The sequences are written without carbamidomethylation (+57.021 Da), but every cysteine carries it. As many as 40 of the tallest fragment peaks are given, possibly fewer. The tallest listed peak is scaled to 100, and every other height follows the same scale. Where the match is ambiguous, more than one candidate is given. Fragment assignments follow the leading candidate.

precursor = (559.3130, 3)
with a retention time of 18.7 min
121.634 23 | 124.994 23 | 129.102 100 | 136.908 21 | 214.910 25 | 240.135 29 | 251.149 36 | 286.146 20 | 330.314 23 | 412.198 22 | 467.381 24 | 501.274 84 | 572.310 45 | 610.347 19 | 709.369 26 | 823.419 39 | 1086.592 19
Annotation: 501.274 y4; 572.310 y5 +A; 709.369 y6 +H; 823.419 y7 +N; 610.347 y11^2; 286.146 y2-NH3; 240.135 b2-NH3; 1086.592 b10-H2O
Candidate: QKEALAVINHAPTQR
Chance of being right: 0.90
Close rivals: nothing close
Mods: none
Intensity explained: 49%
Bond coverage: 5 of 14
Organism: Aspergillus brasiliensis
Stretches of unproven order: Q1-A4, L5-I8, P12-R15

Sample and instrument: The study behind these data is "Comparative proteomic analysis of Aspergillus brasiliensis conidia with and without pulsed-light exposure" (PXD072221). This sample is of Aspergillus brasiliensis CBS 101740 origin. Sample details: strain: CBS 101740; material: conidia; treatment: untreated control; dose: 0 J/cm2. The enzyme used for digestion was trypsin. Mass spectrometer used: Q Exactive HF.